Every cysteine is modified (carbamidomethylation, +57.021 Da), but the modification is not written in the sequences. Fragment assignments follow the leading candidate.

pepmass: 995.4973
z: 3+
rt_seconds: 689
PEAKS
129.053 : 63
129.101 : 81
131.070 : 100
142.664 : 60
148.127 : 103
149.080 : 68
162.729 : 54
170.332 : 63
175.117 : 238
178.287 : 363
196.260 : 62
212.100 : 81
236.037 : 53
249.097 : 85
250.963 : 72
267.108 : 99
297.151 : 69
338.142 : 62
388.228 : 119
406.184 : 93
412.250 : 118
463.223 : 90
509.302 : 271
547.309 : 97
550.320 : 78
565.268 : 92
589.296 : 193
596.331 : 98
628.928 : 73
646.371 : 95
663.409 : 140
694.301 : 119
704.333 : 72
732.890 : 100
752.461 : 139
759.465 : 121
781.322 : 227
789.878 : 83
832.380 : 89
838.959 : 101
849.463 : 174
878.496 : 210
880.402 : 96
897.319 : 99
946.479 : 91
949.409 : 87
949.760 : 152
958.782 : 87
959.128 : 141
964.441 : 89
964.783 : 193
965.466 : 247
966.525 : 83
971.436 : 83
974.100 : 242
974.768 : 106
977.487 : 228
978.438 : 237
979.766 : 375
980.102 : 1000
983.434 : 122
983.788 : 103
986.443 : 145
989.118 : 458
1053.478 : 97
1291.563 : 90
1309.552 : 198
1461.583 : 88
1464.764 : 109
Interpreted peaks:
412.250 y_4
509.302 y_5 +P
596.331 y_6 +S
878.496 y_9 +PGK
1464.764 y_15
732.890 y_15^2+
267.108 b_2 +EH
338.142 b_3 +A
565.268 b_5 +NI
1309.552 b_13
129.101 y_1-18
249.097 b_2-18
1291.563 b_13-18
Top candidate: EHANIDAQSGSQAPNPSTTISPGKSPPPAK
Confidence: 90%
PTMs: none | Calculated monoisotopic mass: 2983.4635 Da | Precursor mass error: +2.2 ppm | Matched intensity: 16% | Bond coverage: 9 of 29 | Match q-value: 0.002 | Taxon: Mus musculus | Observed mass: 2983.470 Da

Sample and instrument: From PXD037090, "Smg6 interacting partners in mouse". organism=Mus musculus. Conditions of this sample: material: chromatoid body from testis; genotype: Smg6 germ-cell conditional knockout (Ngn3-Cre); extract: DDX4 immunoprecipitation (chromatoid body isolation). Proteins were cut into peptides with trypsin. Peptides were fragmented with HCD and the spectra were recorded on LTQ Orbitrap Elite.